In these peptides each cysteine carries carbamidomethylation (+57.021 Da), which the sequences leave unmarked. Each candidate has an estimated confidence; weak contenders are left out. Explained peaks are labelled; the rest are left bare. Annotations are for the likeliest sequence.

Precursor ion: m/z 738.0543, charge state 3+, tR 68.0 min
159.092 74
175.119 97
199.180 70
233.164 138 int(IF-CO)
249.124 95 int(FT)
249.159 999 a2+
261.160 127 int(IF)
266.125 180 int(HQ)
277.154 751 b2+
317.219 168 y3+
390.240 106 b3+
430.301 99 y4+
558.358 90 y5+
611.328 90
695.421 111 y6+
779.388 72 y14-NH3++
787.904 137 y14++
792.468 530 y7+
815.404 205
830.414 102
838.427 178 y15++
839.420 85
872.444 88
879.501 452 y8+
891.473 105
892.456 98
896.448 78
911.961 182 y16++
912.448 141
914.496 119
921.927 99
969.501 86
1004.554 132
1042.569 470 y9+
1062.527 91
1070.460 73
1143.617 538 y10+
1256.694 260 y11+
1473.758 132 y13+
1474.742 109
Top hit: YLIFTTGCLTYSPHQIGIK - high
Formula: C103H158N24O28S; Theoretical neutral mass: 2211.1398 Da; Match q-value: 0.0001; From protein: F-box/WD repeat-containing protein 5 (Fbxw5, Q9QXW2); Position in protein: 353-371; Precursor neutral mass: 2211.141 Da

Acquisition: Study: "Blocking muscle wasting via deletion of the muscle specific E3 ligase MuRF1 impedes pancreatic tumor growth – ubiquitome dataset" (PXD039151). The sample was taken from Mus musculus. The protein sample was treated with trypsin for digestion. Data were collected with HCD fragmentation on Orbitrap Fusion Lumos.